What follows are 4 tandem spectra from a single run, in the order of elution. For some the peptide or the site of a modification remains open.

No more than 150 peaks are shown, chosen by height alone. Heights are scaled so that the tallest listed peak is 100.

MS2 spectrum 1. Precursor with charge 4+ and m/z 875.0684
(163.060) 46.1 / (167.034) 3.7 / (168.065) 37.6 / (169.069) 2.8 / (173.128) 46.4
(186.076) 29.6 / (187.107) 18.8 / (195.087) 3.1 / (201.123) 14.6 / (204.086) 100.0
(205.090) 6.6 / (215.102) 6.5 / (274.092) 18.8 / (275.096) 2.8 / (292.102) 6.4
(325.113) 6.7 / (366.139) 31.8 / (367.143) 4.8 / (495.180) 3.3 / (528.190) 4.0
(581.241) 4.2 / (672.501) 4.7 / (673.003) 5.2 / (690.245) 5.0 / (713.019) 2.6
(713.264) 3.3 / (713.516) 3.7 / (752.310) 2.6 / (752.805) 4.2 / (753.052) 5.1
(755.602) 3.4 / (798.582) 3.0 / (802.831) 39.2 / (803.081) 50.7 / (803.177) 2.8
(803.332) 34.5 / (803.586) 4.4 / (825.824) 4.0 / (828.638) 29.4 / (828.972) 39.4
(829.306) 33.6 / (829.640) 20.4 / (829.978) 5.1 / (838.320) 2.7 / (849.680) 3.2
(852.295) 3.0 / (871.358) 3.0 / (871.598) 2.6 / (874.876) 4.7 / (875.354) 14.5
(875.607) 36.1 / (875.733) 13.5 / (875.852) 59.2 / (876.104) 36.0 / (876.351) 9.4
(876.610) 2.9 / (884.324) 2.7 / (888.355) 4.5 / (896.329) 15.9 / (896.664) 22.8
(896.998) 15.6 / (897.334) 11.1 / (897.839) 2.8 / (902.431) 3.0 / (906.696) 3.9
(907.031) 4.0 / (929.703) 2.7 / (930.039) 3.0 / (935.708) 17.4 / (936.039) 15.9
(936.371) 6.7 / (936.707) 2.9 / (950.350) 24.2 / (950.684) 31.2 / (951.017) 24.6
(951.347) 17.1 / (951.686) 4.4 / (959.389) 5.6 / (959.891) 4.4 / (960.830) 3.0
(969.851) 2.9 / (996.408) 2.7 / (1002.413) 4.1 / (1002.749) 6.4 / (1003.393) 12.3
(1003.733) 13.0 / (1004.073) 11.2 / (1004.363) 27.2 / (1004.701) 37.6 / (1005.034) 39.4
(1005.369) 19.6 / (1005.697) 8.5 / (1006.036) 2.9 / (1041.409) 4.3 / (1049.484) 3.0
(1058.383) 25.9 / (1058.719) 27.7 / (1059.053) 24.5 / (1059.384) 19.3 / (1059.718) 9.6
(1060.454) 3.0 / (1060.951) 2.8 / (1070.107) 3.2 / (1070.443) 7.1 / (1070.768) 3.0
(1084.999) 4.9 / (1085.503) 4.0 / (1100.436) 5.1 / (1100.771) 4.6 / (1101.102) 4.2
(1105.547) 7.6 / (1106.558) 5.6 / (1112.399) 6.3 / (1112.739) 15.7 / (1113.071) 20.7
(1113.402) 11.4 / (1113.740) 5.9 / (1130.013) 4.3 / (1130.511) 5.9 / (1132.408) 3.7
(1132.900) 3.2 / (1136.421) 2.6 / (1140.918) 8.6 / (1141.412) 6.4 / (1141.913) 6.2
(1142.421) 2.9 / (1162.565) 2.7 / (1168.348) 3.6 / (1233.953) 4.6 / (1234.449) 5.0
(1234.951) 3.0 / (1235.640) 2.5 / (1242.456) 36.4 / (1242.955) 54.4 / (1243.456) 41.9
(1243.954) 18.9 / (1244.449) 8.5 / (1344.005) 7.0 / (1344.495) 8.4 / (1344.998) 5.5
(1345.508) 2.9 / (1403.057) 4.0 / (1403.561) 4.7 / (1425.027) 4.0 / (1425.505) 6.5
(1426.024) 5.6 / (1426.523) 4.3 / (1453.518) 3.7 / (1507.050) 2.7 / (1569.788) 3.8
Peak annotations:
- 495.180: y_3
- 838.320: y_6
- 215.102: b_2
- 690.245: b_6
- 884.324: b_8
- 852.295: y_13-NH3²⁺
- 960.830: y_15-NH3²⁺
- 1425.505: b_12-H2O
- 713.264: b_12-H2O²⁺
- 187.107: a_2
- 168.065: HexNAc-2H2O oxonium
- 186.076: HexNAc-H2O oxonium
- 204.086: HexNAc oxonium
- 366.139: HexHexNAc oxonium
- 528.190: Hex2HexNAc oxonium
- 672.501: Y2⁴⁺
- 713.019: Y3⁴⁺
- 828.638: Y1³⁺
- 896.329: Y2³⁺
- 950.350: Y3³⁺
- 1004.363: Y4³⁺
- 1058.383: Y5³⁺
- 1140.918: Y0²⁺
- 1242.456: Y1²⁺
- 1344.005: Y2²⁺
- 1425.027: Y3²⁺
- 195.087: internal-GH
- 169.069: HexNAc-2H2O oxonium+i
- 205.090: HexNAc oxonium+i
- 367.143: HexHexNAc oxonium+i
- 828.972: Y1³⁺+i
- 829.306: Y1³⁺+2i
- 829.640: Y1³⁺+3i
- 896.664: Y2³⁺+i
- 896.998: Y2³⁺+2i
- 897.334: Y2³⁺+3i
- 950.684: Y3³⁺+i
- 951.017: Y3³⁺+2i
- 951.347: Y3³⁺+3i
- 1004.701: Y4³⁺+i
- 1005.034: Y4³⁺+2i
- 1005.369: Y4³⁺+3i
- 1058.719: Y5³⁺+i
- 1059.053: Y5³⁺+2i
- 1059.384: Y5³⁺+3i
- 1141.412: Y0²⁺+i
- 1141.913: Y0²⁺+2i
- 1142.421: Y0²⁺+3i
- 1242.955: Y1²⁺+i
- 1243.456: Y1²⁺+2i
- 1243.954: Y1²⁺+3i
Top candidate: DVEC(+57.02)GEGHFC(+57.02)HDNQTC(+57.02)C(+57.02)R, glycosylated (about 1216 Da of glycan, composition uncertain)
Match confidence: very likely

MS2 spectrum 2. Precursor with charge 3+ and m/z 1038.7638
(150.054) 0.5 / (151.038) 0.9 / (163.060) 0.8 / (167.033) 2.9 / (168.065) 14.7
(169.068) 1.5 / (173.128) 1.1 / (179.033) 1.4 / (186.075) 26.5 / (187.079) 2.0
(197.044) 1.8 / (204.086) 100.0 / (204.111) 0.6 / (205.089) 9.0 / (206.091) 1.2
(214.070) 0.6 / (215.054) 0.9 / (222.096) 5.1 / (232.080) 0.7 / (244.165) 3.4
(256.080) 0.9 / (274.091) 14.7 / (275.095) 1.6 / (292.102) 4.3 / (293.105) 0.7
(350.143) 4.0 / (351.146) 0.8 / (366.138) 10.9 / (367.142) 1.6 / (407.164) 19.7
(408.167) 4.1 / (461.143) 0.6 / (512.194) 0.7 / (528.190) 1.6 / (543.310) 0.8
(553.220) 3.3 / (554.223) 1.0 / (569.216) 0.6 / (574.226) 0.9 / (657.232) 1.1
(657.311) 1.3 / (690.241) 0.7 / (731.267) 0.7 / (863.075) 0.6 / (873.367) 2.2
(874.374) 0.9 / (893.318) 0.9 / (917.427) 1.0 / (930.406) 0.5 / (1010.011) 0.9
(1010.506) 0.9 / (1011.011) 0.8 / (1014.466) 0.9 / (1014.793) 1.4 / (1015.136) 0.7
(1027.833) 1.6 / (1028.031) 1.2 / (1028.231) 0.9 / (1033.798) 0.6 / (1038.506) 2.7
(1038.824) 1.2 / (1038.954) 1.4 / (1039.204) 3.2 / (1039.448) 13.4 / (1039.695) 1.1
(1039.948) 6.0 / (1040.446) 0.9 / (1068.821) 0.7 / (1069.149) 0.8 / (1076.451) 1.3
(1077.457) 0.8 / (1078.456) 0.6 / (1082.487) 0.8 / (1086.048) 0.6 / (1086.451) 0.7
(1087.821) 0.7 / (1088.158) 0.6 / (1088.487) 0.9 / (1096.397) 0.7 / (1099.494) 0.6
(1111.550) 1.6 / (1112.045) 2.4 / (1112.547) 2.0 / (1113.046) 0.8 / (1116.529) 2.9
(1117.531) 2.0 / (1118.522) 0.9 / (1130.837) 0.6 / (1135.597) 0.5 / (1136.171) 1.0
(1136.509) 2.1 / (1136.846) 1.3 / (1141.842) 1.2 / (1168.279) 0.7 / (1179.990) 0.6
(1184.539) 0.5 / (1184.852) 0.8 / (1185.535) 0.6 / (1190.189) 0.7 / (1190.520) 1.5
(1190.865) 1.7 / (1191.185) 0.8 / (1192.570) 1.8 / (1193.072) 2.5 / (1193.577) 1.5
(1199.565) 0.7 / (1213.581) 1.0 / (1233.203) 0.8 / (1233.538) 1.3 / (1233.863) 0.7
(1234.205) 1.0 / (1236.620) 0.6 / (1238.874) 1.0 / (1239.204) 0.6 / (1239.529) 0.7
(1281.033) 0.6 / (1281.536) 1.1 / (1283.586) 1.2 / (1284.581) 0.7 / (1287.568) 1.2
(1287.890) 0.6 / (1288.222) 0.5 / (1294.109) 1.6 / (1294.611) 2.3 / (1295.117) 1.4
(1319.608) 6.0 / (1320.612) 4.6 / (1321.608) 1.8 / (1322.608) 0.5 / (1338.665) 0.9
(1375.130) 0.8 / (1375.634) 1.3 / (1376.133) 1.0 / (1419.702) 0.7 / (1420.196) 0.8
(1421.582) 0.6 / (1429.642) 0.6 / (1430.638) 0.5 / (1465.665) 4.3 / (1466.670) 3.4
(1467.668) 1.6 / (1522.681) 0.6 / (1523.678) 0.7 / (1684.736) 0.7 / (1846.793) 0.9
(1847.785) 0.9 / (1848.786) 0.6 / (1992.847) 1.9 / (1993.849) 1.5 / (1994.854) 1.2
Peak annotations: none made
Top candidate: not identified

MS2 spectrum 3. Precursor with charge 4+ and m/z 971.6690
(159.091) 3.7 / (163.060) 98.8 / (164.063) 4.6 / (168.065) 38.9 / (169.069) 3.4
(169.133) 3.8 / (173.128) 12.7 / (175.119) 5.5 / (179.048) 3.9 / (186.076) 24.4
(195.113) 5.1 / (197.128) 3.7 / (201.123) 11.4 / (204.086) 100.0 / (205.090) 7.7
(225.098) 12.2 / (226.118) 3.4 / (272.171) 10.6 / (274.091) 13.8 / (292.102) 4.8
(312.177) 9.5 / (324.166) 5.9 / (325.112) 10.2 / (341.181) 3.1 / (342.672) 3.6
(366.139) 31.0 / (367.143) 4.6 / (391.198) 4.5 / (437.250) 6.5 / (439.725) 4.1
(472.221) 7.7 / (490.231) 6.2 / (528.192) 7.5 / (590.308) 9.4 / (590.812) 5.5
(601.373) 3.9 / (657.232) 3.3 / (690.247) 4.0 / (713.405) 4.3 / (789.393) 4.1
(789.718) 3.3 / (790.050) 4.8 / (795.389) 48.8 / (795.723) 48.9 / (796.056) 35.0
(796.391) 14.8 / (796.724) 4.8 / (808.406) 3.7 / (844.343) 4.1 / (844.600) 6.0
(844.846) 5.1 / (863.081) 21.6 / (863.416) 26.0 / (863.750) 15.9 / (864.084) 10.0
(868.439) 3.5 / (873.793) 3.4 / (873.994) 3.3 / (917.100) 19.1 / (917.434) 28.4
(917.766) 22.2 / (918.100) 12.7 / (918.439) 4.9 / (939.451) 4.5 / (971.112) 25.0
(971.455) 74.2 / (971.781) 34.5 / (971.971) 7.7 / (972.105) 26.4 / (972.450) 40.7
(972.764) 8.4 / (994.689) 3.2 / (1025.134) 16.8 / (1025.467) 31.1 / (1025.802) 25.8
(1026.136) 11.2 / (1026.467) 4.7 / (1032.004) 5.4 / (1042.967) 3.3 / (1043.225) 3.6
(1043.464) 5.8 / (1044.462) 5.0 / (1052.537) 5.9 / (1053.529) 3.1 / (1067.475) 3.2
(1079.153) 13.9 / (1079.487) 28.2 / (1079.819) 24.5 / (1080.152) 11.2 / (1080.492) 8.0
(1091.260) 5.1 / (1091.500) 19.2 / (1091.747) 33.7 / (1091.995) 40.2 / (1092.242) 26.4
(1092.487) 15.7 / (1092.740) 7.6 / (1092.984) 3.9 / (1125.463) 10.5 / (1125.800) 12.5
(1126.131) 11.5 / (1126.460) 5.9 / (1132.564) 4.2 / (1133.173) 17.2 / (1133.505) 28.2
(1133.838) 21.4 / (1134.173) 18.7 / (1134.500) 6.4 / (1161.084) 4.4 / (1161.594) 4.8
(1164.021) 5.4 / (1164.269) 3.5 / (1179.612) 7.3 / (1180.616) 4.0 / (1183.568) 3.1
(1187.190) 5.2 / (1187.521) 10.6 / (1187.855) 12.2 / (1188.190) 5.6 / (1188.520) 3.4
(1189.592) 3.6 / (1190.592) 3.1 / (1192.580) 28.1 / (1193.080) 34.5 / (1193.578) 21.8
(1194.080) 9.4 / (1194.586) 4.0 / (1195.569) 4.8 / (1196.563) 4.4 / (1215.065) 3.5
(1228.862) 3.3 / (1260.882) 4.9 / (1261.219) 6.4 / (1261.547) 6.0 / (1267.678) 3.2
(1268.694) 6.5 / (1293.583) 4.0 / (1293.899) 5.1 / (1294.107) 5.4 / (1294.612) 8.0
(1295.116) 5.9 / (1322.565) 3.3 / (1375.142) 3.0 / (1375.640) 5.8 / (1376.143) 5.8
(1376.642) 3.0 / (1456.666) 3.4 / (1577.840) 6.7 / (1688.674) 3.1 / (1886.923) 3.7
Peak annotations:
- 225.098: b_2
- 324.166: b_3
- 437.250: b_4
- 808.406: b_7
- 939.451: b_8
- 1052.537: b_9
- 1189.592: b_10
- 1161.594: a_10
- 168.065: HexNAc-2H2O oxonium
- 186.076: HexNAc-H2O oxonium
- 204.086: HexNAc oxonium
- 366.139: HexHexNAc oxonium
- 528.192: Hex2HexNAc oxonium
- 795.389: Y1³⁺
- 863.081: Y2³⁺
- 917.100: Y3³⁺
- 1025.134: Y5³⁺
- 1192.580: Y1²⁺
- 1375.142: Y3²⁺
- 159.091: immonium W
- 169.069: HexNAc-2H2O oxonium+i
- 205.090: HexNAc oxonium+i
- 367.143: HexHexNAc oxonium+i
- 795.723: Y1³⁺+i
- 796.056: Y1³⁺+2i
- 796.391: Y1³⁺+3i
- 863.416: Y2³⁺+i
- 863.750: Y2³⁺+2i
- 864.084: Y2³⁺+3i
- 917.434: Y3³⁺+i
- 917.766: Y3³⁺+2i
- 918.100: Y3³⁺+3i
- 1025.467: Y5³⁺+i
- 1025.802: Y5³⁺+2i
- 1026.136: Y5³⁺+3i
- 1190.592: b_10+i
- 1193.080: Y1²⁺+i
- 1193.578: Y1²⁺+2i
- 1194.080: Y1²⁺+3i
- 1375.640: Y3²⁺+i
- 1376.143: Y3²⁺+2i
- 1376.642: Y3²⁺+3i
Top candidate: HSVLWNAMIHPLC(+57.02)NM(+15.99)TLK with an N-glycan of about 1703 Da, composition not settled
Match confidence: very likely

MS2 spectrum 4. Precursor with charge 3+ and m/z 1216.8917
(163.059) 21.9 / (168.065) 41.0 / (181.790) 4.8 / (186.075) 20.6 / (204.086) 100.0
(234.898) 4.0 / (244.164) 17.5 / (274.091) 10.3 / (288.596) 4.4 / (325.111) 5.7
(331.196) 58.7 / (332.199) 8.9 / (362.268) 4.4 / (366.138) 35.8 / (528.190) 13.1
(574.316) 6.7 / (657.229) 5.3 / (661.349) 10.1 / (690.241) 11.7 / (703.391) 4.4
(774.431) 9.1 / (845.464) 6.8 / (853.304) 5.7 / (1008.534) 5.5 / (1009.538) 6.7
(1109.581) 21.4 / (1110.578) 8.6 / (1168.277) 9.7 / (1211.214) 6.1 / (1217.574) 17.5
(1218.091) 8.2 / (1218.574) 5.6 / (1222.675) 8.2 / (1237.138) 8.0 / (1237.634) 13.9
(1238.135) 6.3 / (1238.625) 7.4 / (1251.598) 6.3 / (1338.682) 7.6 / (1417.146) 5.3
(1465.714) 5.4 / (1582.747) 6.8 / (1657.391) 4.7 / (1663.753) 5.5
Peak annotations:
- 244.164: y_2
- 331.196: y_3
- 574.316: y_6
- 661.349: y_7
- 774.431: y_8
- 845.464: y_9
- 1008.534: y_10
- 1109.581: y_11
- 168.065: HexNAc-2H2O oxonium
- 186.075: HexNAc-H2O oxonium
- 204.086: HexNAc oxonium
- 366.138: HexHexNAc oxonium
- 528.190: Hex2HexNAc oxonium
- 1237.138: Y1²⁺
- 1338.682: Y2²⁺
- 332.199: y_3+i
- 1009.538: y_10+i
- 1110.578: y_11+i
- 1237.634: Y1²⁺+i
- 1238.135: Y1²⁺+2i
Top candidate: GISDN(+1378.48)YTLALITYALSSVGSPK
Match confidence: very likely

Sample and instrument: Protein digestion was performed with trypsin. Ions fragmented via HCD.